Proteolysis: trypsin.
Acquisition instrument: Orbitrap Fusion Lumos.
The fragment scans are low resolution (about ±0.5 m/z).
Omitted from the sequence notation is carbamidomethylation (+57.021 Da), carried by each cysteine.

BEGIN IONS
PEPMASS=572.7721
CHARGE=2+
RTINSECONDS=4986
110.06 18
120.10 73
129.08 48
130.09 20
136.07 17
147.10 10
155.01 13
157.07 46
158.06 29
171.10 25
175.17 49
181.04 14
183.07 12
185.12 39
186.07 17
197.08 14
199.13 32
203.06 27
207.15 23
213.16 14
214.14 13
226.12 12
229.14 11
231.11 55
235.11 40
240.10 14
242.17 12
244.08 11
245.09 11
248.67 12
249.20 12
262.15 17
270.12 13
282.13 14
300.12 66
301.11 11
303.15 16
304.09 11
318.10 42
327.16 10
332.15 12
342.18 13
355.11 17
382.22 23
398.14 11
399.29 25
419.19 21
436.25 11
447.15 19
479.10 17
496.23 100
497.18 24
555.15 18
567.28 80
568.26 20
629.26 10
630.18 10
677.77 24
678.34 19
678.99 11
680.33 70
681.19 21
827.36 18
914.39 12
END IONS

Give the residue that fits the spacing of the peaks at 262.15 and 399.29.
The step is 137.14; histidine (H) has residue mass 137.06 and matches it.

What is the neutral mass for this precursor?
1143.530 Da = 2 × (m/z − 1.00728).

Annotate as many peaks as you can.
175.17: y1 +R, 262.15: y2 +S, 399.29: y3 +H, 496.23: y4 +P, 567.28: y5 +A, 680.33: y6 +L, 827.36: y7 +F, 914.39: y8 +S, 231.11: b2 +DD, 318.10: b3 +S, 157.07: y1-H2O, 245.09: y2-NH3, 382.22: y3-NH3, 300.12: b3-H2O, 447.15: b4-H2O, 203.06: a2, 110.06: imm(H), 120.10: imm(F), 497.18: y4+i, 568.26: y5+i, 681.19: y6+i

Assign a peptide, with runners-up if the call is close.
DDSFLAPHSR
Posterior probability: 99%
Also possible: -

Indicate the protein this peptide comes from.
Homoserine O-succinyltransferase (metAS, Q8X610), residues 184 to 193.

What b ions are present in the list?
b2 and b3.